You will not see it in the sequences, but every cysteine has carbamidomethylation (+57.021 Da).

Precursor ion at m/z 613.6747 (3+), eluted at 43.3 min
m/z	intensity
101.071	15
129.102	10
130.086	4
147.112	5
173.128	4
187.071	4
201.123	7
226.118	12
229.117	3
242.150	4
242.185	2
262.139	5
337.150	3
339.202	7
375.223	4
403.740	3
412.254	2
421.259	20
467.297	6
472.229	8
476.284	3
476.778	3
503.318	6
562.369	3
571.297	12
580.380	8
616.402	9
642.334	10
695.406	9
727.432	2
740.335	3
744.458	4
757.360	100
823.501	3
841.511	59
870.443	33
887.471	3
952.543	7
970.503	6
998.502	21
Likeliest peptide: RWEVADLQPQLKIDK
Chance of being right: 99%
Not ruled out: none close
Modified residues: none
Calculated mass: 1838.0050 Da
Error: -1.5 ppm
Share of listed intensity explained: 96%
Bonds covered: 12 of 14
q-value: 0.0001
Neutral mass: 1838.002 Da
Residues whose order the peaks leave open: R1-E3
Fragment assignments:
101.071  Q immonium
129.102  y1-18
130.086  y1-17
147.112  y1
187.071  int(AD)
201.123  int(EV-28)
226.118  int(QP)
229.117  int(EV)
242.150  int(LQ)
242.185  int(LK)
262.139  y2
339.202  int(LQP)
375.223  y3
412.254  y7-18^2
421.259  y7^2
467.297  int(PQLK)
472.229  b3
476.284  y8-18^2
476.778  y8-17^2
503.318  y4
571.297  b4
580.380  int(PQLKI)
616.402  y5
642.334  b5
695.406  int(PQLKID)
727.432  y6-17
740.335  b6-17
744.458  y6
757.360  b6
823.501  y7-18
841.511  y7
870.443  b7
952.543  y8-17
970.503  a8
998.502  b8

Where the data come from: The sample under study is from Homo sapiens. The sample: material: right atrium biopsy; clinical group: mitral valve regurgitation; fraction: 12. Peptides were generated by digestion with trypsin. Fragmentation by HCD; spectra measured on Q Exactive.